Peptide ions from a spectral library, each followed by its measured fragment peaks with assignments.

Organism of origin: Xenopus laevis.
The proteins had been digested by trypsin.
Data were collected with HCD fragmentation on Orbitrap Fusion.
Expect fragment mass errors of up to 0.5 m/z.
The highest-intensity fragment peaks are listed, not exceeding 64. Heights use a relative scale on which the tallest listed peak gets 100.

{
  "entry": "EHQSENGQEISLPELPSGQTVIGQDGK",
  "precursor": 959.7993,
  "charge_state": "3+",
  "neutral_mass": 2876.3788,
  "peaks": [[129.12, 8, "y1-H2O"], [159.09, 7], [199.14, 10], [204.27, 8, "y2"], [227.05, 40], [228.22, 7], [244.13, 20], [312.07, 11], [319.14, 8, "y3"], [340.08, 33], [341.07, 10], [370.05, 8], [394.95, 10], [403.16, 8], [474.20, 10], [504.18, 29, "y5"], [520.33, 17, "b9²⁺"], [580.82, 11], [593.10, 10], [593.95, 36, "y12²⁺"], [594.80, 9], [611.25, 22, "b5"], [612.28, 9, "b5 iso1"], [617.37, 20, "y6"], [618.34, 8, "y6 iso1"], [650.78, 25, "y13²⁺"], [651.66, 8], [705.23, 8], [716.19, 10], [725.13, 12], [763.72, 30, "y15²⁺"], [775.38, 10], [782.33, 7, "b7"], [817.39, 13, "y8"], [904.48, 13], [910.38, 15, "b8"], [911.38, 12], [928.43, 16, "y9-NH3"], [1022.50, 15], [1039.41, 22, "b9"], [1040.36, 14, "b9 iso1"], [1067.40, 10], [1089.54, 10, "y11"], [1090.52, 10], [1152.54, 15, "b10"], [1168.50, 24, "y12-H2O"], [1169.56, 14], [1186.53, 100, "y12"], [1187.58, 78], [1188.57, 21], [1221.50, 23, "b11-H2O"], [1222.51, 20], [1239.55, 9, "b11"], [1240.40, 8, "b11 iso1"], [1331.50, 16], [1332.57, 9], [1334.58, 21, "b12-H2O"], [1335.59, 17], [1352.61, 29, "b12"], [1353.54, 22, "b12 iso1"], [1444.67, 8], [1525.77, 25, "y15"], [1526.78, 25, "y15 iso1"], [1527.83, 13]]
}
Estimated confidence: very strong, 99%

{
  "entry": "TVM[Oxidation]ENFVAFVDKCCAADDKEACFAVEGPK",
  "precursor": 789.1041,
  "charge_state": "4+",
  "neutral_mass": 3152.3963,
  "peaks": [[120.19, 10, "imm. F"], [129.06, 19, "y1-H2O"], [136.04, 12], [173.12, 100, "a2"], [185.09, 10], [197.17, 11], [201.07, 18, "b2"], [219.12, 8], [244.14, 9, "y2"], [256.12, 7, "y5-H2O²⁺"], [277.03, 11], [283.15, 8, "y3-H2O"], [301.22, 23, "y3"], [318.12, 7], [327.18, 7], [371.07, 12], [391.16, 13], [414.04, 7], [442.28, 11], [448.01, 8], [474.10, 9], [529.17, 10, "y5"], [538.21, 15], [539.14, 8], [570.28, 11], [647.06, 10], [669.27, 8], [692.46, 7], [701.99, 36, "b19³⁺"], [747.48, 15, "y7"], [751.40, 15], [772.77, 12], [805.71, 9], [816.18, 7], [865.57, 8], [866.82, 9], [873.27, 8, "b16²⁺"], [878.01, 10], [943.34, 14, "y18²⁺"], [961.43, 22], [962.55, 19], [963.64, 18], [984.64, 17], [985.58, 15], [1000.50, 8, "y19²⁺"], [1027.43, 19], [1040.78, 11], [1049.00, 17], [1050.24, 14], [1095.21, 9], [1122.29, 10], [1123.24, 23], [1124.07, 11], [1150.16, 10, "y22-H2O²⁺"], [1158.04, 65], [1159.10, 46], [1207.75, 22], [1208.72, 21], [1281.03, 11], [1282.16, 12, "y24²⁺"], [1338.09, 8], [1339.26, 10, "y25²⁺"], [1402.72, 27], [1403.81, 19]]
}
Estimated confidence: very strong, 99%

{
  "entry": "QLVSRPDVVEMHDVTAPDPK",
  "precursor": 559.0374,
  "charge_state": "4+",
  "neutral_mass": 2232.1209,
  "peaks": [[129.08, 33, "y1-H2O"], [136.03, 11], [147.07, 24, "y1"], [175.10, 10], [196.14, 9], [197.15, 21], [213.01, 23], [214.11, 16], [226.18, 20, "y2-H2O"], [227.22, 8], [244.09, 100, "y2"], [245.16, 15], [343.11, 7], [356.90, 5], [369.27, 7], [384.08, 5], [389.49, 12], [398.63, 5, "b7²⁺"], [432.13, 7], [459.15, 7], [460.13, 19], [495.40, 12], [496.98, 62, "b13-H2O³⁺"], [497.87, 9], [541.31, 15], [550.13, 17], [554.90, 38, "parent-H2O⁴⁺"], [561.25, 18], [619.12, 10, "b11-H2O²⁺"], [628.22, 8], [631.80, 15, "y17³⁺"], [633.43, 19], [675.35, 8], [689.57, 8], [725.26, 14], [740.17, 12], [745.05, 21, "b13-H2O²⁺"], [746.00, 17], [768.79, 19], [794.80, 10, "b14-H2O²⁺ or b14-NH3²⁺"], [825.47, 9, "y15²⁺ or y8-NH3"], [836.53, 15], [842.36, 10, "y8"], [854.64, 6], [874.69, 12], [875.50, 9], [903.44, 6, "y16²⁺"], [914.22, 3], [915.32, 4], [927.54, 3], [979.38, 4, "y9"], [987.62, 5], [1013.53, 2], [1014.45, 4], [1052.42, 2], [1095.52, 2], [1105.50, 3, "b10-H2O"], [1106.54, 5, "b10-NH3"], [1107.70, 3, "b10-NH3 iso1"], [1127.68, 3], [1237.66, 3, "b11-NH3"], [1238.66, 2, "b11-NH3 iso1"], [1338.66, 2, "y12"], [1519.62, 2]]
}
Estimated confidence: very strong, 99%